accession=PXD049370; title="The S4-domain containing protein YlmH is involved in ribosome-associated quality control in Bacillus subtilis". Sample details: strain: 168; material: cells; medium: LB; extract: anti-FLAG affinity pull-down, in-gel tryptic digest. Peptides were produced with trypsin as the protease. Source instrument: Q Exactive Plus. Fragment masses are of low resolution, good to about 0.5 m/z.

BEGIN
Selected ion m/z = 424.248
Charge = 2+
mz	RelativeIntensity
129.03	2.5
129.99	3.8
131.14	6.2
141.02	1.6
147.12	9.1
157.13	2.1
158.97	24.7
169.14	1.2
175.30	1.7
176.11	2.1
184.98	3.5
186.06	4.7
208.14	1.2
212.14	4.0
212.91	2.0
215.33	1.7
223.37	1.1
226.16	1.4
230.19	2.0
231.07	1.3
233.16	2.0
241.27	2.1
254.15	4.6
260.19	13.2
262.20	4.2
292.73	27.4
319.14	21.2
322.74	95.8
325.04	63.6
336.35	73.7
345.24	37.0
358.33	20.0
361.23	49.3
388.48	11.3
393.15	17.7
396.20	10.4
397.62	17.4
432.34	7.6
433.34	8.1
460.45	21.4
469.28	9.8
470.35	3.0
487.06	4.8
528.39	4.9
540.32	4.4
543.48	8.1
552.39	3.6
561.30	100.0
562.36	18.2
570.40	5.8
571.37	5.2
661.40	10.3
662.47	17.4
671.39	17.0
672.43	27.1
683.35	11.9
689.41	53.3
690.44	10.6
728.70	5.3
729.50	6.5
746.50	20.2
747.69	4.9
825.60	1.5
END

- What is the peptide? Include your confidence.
  TGQTVTLK, 99%

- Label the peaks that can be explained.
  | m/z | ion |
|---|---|
| 129.03 | y1-H2O |
| 129.99 | y1-NH3 |
| 131.14 | a2 |
| 147.12 | y1 |
| 158.97 | b2 |
| 260.19 | y2 |
| 336.35 | y6-H2O 2+ |
| 345.24 | y6 2+ |
| 361.23 | y3 |
| 460.45 | y4 |
| 469.28 | b5-H2O |
| 487.06 | b5 |
| 561.30 | y5 |
| 562.36 | y5 isotope |
| 570.40 | b6-H2O |
| 671.39 | y6-H2O |
| 672.43 | y6-NH3 |
| 683.35 | b7-H2O |
| 689.41 | y6 |
| 690.44 | y6 isotope |
| 729.50 | y7-NH3 |
| 746.50 | y7 |
| 747.69 | y7 isotope |

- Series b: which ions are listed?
  b2 and b5.